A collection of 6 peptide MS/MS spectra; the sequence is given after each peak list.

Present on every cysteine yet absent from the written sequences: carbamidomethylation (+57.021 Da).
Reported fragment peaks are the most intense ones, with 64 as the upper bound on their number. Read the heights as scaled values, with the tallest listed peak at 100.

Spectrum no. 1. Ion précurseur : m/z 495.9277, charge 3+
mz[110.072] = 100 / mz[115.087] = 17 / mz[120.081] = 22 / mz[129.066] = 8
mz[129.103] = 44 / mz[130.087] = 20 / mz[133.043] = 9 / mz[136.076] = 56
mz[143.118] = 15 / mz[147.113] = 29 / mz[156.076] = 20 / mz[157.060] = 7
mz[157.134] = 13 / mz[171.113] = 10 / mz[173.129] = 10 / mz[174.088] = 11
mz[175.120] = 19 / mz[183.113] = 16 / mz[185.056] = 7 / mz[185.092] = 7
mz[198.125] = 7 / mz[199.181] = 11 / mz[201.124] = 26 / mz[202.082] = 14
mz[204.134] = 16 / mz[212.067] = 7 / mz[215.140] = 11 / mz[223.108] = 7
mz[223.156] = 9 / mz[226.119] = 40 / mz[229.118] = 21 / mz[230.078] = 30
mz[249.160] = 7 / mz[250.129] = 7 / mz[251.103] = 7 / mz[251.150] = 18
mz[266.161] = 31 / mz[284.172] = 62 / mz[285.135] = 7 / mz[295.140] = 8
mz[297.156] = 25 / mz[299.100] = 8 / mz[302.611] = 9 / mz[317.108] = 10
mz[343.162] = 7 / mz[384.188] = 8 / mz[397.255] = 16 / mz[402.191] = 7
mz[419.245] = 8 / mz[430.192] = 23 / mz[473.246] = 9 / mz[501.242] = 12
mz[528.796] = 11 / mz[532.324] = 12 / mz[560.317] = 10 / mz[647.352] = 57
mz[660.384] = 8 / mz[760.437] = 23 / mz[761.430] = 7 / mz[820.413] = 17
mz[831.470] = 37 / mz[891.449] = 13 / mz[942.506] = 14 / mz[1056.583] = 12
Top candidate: IDNSPQAISYLHK, probability 0.99
Monoisotopic mass: 1484.7623 Da
Bonds covered: 10 of 12
Neutral mass: 1484.761 Da
Residues the ladder does not order: I1-D2, P5-Q6
Explained peaks:
- y1, 147.113
- y2, 284.172
- y3, 397.255
- y4, 560.317
- y5, 647.352
- y6, 760.437
- y7, 831.470
- y9, 1056.583
- y9²⁺, 528.796
- b2, 229.118
- b3, 343.162
- b4, 430.192
- y1-H2O, 129.103
- y1-NH3, 130.087
- y2-H2O, 266.161
- y8-NH3, 942.506
- a2, 201.124
- int(NS-CO), 174.088
- int(SP), 185.092
- int(PQ-CO), 198.125
- int(NS), 202.082
- int(SY-CO), 223.108
- int(LH-CO), 223.156
- int(PQ), 226.119
- int(DN), 230.078
- int(SY), 251.103
- int(LH), 251.150
- int(PQA), 297.156
- int(DNS-H2O), 299.100
- int(DNS), 317.108
- int(SPQA), 384.188
- int(SYLH), 501.242
- imm. H, 110.072
- imm. Y, 136.076

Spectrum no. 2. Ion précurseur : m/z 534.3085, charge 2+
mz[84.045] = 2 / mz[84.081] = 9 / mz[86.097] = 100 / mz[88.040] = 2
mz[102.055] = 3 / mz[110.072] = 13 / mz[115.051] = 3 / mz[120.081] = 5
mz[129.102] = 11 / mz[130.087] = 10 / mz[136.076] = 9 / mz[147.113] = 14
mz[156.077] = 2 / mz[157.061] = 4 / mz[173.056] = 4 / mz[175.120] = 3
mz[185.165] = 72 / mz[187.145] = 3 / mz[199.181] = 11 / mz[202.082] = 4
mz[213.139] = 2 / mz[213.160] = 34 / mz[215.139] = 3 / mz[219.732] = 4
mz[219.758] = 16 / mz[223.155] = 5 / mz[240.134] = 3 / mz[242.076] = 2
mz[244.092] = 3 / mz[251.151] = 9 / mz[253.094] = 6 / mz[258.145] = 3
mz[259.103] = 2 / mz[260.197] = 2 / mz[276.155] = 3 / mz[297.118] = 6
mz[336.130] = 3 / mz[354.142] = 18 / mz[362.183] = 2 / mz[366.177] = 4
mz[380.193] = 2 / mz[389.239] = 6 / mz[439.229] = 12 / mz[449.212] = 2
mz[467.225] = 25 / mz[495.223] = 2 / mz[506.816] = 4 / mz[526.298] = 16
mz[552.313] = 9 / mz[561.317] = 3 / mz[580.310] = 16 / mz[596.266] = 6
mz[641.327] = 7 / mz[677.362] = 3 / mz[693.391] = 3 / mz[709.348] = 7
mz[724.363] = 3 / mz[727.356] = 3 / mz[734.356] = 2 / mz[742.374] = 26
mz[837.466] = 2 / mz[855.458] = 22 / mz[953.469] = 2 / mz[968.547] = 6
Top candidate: VLITDHIEK, probability 0.99
Monoisotopic mass: 1066.6023 Da
Bonds covered: 8 of 8
Neutral mass: 1066.602 Da
Residues the ladder does not order: none
Explained peaks:
- y1, 147.113
- y2, 276.155
- y3, 389.239
- y4, 526.298
- y5, 641.327
- y6, 742.374
- y7, 855.458
- y8, 968.547
- b2, 213.160
- y1-H2O, 129.102
- y1-NH3, 130.087
- y2-H2O, 258.145
- y6-H2O, 724.363
- a2, 185.165
- int(IT-CO), 187.145
- int(IT), 215.139
- int(HI-CO), 223.155
- int(HI), 251.151
- int(DH), 253.094
- int(TDH-H2O), 336.130
- int(TDH), 354.142
- int(HIE-H2O), 362.183
- int(DHI), 366.177
- int(HIE), 380.193
- int(ITDH), 467.225
- int(DHIE), 495.223
- imm. E-H2O, 84.045
- imm. K-NH3, 84.081
- imm. L/I, 86.097
- imm. D, 88.040
- imm. E, 102.055
- imm. H, 110.072

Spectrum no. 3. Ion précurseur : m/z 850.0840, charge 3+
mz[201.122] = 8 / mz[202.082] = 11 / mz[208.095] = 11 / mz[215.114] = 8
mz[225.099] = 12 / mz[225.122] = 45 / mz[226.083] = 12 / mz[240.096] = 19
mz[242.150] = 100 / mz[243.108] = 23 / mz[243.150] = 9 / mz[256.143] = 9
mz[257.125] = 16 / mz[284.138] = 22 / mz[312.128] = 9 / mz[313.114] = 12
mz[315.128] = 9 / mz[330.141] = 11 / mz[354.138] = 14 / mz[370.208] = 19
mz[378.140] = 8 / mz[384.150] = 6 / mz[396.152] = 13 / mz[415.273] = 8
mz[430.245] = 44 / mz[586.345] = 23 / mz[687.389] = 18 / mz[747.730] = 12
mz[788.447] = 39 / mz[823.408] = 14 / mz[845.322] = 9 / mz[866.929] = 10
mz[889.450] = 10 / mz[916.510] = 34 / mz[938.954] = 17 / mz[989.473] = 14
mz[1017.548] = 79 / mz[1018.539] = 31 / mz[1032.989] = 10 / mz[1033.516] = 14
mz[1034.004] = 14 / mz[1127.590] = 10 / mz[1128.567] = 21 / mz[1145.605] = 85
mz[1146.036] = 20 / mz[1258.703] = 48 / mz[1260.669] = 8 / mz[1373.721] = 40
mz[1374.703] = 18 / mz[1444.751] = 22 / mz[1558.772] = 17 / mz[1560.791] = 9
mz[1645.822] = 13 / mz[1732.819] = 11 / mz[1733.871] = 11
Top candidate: IQQNSTGSSSNADIQTQTTRPWK, probability 0.99
Monoisotopic mass: 2547.2314 Da
Bonds covered: 18 of 22
Neutral mass: 2547.230 Da
Residues the ladder does not order: I1-Q2, G7-S8, P21-K23
Explained peaks:
- y3, 430.245
- y4, 586.345
- y5, 687.389
- y6, 788.447
- y7, 916.510
- y8, 1017.548
- y9, 1145.605
- y10, 1258.703
- y11, 1373.721
- y12, 1444.751
- y13, 1558.772
- y14, 1645.822
- y14²⁺, 823.408
- y15²⁺, 866.929
- y17²⁺, 938.954
- y18²⁺, 989.473
- y19²⁺, 1032.989
- b2, 242.150
- b3, 370.208
- y9-H2O, 1127.590
- y9-NH3, 1128.567
- b2-NH3, 225.122
- int(NS), 202.082
- int(QN-CO), 215.114
- int(QN), 243.108
- int(PW-CO), 256.143
- int(QQ), 257.125
- int(PW), 284.138
- int(QNS-H2O), 312.128
- int(QNS), 330.141

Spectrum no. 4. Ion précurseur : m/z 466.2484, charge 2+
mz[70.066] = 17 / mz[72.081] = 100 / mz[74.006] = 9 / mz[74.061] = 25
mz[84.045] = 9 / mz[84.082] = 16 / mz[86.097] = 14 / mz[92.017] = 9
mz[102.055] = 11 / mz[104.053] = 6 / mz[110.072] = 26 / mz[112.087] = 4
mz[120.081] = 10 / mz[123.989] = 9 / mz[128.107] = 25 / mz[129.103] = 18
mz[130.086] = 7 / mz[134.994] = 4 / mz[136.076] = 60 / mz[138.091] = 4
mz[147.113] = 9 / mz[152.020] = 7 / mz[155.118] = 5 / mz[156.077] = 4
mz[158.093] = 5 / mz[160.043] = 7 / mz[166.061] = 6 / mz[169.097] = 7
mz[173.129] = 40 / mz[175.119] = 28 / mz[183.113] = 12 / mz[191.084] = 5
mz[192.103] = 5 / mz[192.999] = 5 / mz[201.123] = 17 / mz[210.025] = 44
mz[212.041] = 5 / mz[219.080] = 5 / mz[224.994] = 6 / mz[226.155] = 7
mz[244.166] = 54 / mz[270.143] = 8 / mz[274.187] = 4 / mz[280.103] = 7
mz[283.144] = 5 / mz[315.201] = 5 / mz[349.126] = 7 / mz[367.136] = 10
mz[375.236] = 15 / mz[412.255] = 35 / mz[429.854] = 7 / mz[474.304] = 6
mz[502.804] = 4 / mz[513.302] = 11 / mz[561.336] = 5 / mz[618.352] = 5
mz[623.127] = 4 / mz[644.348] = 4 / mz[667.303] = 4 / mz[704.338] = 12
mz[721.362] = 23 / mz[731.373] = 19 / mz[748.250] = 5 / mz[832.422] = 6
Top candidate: VTSMTPAPK, probability 0.99
Monoisotopic mass: 930.4845 Da
Bonds covered: 8 of 8
Neutral mass: 930.482 Da
Residues the ladder does not order: none
Explained peaks:
- y1, 147.113
- y2, 244.166
- y3, 315.201
- y4, 412.255
- y5, 513.302
- y6, 644.348
- y7, 731.373
- y8, 832.422
- b2, 201.123
- y1-H2O, 129.103
- y1-NH3, 130.086
- y2-H2O, 226.155
- b2-H2O, 183.113
- b3-H2O, 270.143
- a2, 173.129
- imm. P, 70.066
- imm. V, 72.081
- imm. T, 74.061
- imm. K-NH3, 84.082
- imm. M, 104.053

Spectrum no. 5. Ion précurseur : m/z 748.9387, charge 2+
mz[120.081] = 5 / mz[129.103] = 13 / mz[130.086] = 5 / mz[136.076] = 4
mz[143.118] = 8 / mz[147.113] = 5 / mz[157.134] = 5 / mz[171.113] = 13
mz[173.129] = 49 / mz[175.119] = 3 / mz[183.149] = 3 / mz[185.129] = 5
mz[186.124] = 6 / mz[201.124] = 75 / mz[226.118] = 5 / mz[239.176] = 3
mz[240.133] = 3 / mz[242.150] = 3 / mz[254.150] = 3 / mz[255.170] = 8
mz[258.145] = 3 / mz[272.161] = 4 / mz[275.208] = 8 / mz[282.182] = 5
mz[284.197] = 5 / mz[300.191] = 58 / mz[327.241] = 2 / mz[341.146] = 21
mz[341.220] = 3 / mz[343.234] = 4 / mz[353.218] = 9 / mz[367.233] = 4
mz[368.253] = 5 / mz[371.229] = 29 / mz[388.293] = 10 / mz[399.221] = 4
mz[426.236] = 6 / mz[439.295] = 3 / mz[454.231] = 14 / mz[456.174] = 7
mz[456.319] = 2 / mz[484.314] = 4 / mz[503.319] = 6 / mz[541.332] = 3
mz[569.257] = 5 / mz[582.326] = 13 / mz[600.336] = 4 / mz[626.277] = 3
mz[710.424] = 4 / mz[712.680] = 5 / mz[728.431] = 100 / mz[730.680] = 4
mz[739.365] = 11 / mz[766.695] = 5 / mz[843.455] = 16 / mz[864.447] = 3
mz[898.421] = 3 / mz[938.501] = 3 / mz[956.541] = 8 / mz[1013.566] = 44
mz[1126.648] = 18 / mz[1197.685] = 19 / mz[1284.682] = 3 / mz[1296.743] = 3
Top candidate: SLVALGIDPQDLKK, probability 0.99
Monoisotopic mass: 1495.8610 Da
Bonds covered: 11 of 13
Neutral mass: 1495.863 Da
Residues the ladder does not order: S1-L2, P9-Q10
Explained peaks:
- y1, 147.113
- y2, 275.208
- y3, 388.293
- y4, 503.319
- y6, 728.431
- y7, 843.455
- y8, 956.541
- y9, 1013.566
- y10, 1126.648
- y11, 1197.685
- y12, 1296.743
- b2, 201.124
- b3, 300.191
- b4, 371.229
- b5, 484.314
- b6, 541.332
- y1-H2O, 129.103
- y1-NH3, 130.086
- y6-H2O, 710.424
- b3-H2O, 282.182
- b4-H2O, 353.218
- a2, 173.129
- a4, 343.234
- a5, 456.319
- int(VA-CO), 143.118
- int(AL-CO), 157.134
- int(VA), 171.113
- int(AL), 185.129
- int(PQ), 226.118
- int(ALG), 242.150
- int(LVA), 284.197
- int(DPQ), 341.146
- int(VALG), 341.220
- int(LGID), 399.221
- int(IDPQ), 454.231
- int(DPQD), 456.174
- int(PQDLK), 582.326

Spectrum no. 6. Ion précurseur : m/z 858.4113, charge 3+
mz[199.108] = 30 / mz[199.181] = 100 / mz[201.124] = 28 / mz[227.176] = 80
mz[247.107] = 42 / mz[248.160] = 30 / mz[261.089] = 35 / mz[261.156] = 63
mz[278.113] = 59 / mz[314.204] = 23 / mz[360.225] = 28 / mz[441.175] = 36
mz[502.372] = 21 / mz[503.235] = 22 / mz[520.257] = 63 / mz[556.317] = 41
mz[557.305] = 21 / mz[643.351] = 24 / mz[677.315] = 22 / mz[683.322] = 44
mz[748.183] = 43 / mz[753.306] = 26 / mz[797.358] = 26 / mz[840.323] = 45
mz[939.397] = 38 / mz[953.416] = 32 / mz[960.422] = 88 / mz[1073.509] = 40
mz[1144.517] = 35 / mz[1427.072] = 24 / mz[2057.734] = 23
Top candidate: ILSPTMYMEVYTAIYNYCVNK, probability 0.99
Monoisotopic mass: 2572.2052 Da
Bonds covered: 10 of 20
Neutral mass: 2572.212 Da
Residues the ladder does not order: P4-M6, Y7-A13, N20-K21
Explained peaks:
- y2, 261.156
- y3, 360.225
- y4, 520.257
- y5, 683.322
- y6, 797.358
- y7, 960.422
- y8, 1073.509
- b2, 227.176
- b3, 314.204
- b6, 643.351
- y4-NH3, 503.235
- a2, 199.181
- int(PT), 199.108
- int(LS), 201.124
- int(ME), 261.089
- int(YN), 278.113
- int(YNY), 441.175

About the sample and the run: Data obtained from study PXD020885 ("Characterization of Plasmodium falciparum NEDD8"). Biological source: Saccharomyces cerevisiae. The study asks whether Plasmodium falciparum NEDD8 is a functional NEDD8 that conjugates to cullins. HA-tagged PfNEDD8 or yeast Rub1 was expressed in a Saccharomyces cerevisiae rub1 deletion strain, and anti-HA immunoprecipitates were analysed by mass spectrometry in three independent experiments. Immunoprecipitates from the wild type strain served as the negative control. Sample details: strain: BY4741; material: anti-HA immunoprecipitate of cell lysate; genotype: rub1 deletion expressing HA-tagged P. falciparum NEDD8; treatment: anti-HA immunoprecipitation; medium: YPD; extract: in-gel tryptic digest. Digested with trypsin. The spectra come from Q Exactive HF, and fragmentation was by HCD.